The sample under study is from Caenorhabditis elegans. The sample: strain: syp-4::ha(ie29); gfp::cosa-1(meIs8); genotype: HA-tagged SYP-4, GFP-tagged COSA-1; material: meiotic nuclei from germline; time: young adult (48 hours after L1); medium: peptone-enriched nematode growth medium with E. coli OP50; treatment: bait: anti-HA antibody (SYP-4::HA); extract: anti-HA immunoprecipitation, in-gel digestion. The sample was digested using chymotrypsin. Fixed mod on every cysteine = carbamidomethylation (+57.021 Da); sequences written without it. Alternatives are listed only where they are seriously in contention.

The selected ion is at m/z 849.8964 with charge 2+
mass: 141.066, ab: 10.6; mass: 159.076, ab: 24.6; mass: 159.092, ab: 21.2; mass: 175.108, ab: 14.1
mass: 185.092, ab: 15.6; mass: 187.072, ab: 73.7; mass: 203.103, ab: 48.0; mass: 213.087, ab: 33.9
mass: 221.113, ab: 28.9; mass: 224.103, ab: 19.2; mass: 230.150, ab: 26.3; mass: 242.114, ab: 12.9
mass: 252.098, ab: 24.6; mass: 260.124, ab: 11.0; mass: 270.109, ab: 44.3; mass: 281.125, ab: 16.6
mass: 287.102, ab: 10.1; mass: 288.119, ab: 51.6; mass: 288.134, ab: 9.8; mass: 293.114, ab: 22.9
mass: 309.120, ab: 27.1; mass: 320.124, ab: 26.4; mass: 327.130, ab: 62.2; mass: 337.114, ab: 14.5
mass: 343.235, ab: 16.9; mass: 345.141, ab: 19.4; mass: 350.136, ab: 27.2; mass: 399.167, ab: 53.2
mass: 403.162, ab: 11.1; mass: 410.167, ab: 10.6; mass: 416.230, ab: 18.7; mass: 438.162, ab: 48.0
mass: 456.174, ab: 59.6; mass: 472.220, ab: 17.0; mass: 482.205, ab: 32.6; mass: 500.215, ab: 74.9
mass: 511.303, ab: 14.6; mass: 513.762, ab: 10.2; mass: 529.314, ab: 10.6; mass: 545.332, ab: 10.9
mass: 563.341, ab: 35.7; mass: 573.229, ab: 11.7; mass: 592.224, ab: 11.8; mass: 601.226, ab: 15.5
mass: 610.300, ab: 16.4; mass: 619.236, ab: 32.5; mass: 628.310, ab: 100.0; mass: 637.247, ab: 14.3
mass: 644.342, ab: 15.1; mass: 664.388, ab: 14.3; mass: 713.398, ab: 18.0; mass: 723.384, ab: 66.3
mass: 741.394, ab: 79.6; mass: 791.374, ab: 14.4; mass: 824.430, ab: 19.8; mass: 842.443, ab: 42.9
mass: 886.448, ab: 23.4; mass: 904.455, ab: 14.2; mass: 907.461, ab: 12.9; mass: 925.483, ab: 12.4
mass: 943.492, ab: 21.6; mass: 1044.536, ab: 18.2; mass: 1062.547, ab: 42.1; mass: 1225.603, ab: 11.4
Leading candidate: EGTGEYPDWTKITTT
Certainty: near certain, 99%
Elemental formula: C75H111N17O28
Theoretical neutral mass: 1697.7784 Da
Explained intensity: 58%
Bond coverage: 8 of 14
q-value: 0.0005
Protein match: acylaminoacyl-peptidase (dpf-5, Q9TYX1)
Precursor neutral mass: 1697.778 Da
Specificity: one end was not made by the enzyme
Peak identities: 221.113 (y(2)), 563.341 (y(5)), 664.388 (y(6)), 1062.547 (y(9)), 1225.603 (y(10)), 187.072 (b(2)), 288.119 (b(3)), 345.141 (b(4)), 637.247 (b(6)), 203.103 (y(2)-H2O), 545.332 (y(5)-H2O), 1044.536 (y(9)-H2O), 270.109 (b(3)-H2O), 327.130 (b(4)-H2O), 456.174 (b(5)-H2O), 619.236 (b(6)-H2O), 159.076 (a(2)), 260.124 (a(3)), 343.235 (TKI internal), 350.136 (GEY internal), 399.167 (PDW internal), 403.162 (DWT internal), 416.230 (WTK internal), 500.215 (PDWT internal), 529.314 (WTKI internal), 628.310 (PDWTK internal), 741.394 (PDWTKI internal), 159.092 (imm. W)